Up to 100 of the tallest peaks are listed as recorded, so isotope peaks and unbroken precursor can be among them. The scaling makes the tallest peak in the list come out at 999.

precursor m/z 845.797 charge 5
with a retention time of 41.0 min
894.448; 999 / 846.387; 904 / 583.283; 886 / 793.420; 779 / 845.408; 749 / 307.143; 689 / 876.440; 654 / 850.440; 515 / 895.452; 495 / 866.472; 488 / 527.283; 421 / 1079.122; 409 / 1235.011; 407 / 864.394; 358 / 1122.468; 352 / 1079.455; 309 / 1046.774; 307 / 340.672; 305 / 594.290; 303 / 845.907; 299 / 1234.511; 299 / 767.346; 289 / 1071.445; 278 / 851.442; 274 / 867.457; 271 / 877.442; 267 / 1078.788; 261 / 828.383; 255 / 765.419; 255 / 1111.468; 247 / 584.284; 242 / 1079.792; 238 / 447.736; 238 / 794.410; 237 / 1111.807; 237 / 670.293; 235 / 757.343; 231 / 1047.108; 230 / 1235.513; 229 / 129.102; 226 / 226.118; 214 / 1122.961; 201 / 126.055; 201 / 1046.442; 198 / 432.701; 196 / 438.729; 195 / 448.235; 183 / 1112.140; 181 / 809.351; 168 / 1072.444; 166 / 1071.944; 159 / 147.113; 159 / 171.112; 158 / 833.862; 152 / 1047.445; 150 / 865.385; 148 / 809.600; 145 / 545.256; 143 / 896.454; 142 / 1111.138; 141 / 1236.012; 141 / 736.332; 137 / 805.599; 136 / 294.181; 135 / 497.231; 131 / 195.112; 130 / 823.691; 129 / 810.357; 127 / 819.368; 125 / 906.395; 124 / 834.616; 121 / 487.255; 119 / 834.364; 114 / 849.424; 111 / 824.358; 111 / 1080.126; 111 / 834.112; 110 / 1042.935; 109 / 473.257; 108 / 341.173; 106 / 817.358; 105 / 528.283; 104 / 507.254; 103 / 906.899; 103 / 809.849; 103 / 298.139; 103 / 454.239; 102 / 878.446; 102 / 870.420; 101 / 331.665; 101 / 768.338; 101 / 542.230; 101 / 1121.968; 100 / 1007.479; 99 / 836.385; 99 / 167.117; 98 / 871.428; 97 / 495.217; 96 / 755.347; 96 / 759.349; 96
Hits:
1) ERPAEPLTPPPSYGHQPQTGSGESSGASGDKDHLYSTVC(+57.02)K	strong
Mods: carbamidomethylation on C39; Calculated monoisotopic mass: 4223.9454 Da; Bonds covered: 15 of 39
Assignments: 129.102 y1-H2O, 147.113 y1, 298.139 int(PAE), 307.143 y2, 331.665 b6-H2O++, 340.672 b6++, 341.173 b6++ isotope, 438.729 b8-H2O++, 447.736 b8++, 448.235 b8++ isotope, 454.239 b4, 487.255 b9-H2O++, 507.254 y4, 542.230 int(PSYGH), 583.283 b5, 584.284 b5 isotope, 594.290 y5, 670.293 int(PSYGHQ), 755.347 y13++, 757.343 y6, 765.419 a7, 793.420 b7, 819.368 y15++, 866.472 a8, 870.420 b16-H2O++, 876.440 b8-H2O, 877.442 b8-H2O isotope, 878.446 b8-H2O 2nd isotope, 894.448 b8, 895.452 b8 isotope, 896.454 b8 2nd isotope, 906.395 y17++, 906.899 y17++ isotope, 1007.479 y8, 1046.442 y30+++, 1046.774 y30+++ isotope, 1047.108 y30+++ 2nd isotope, 1047.445 y30+++ 3rd isotope

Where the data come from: The sample is from Homo sapiens. Experimental condition: clinical group: histologically normal; time: adult; material: ovary; extract: basic reversed-phase peptide fractionation; method: basic reversed-phase fractionation, LTQ Orbitrap Elite; fraction: 01. Cleaved with trypsin. For these spectra the fragmentation method was HCD.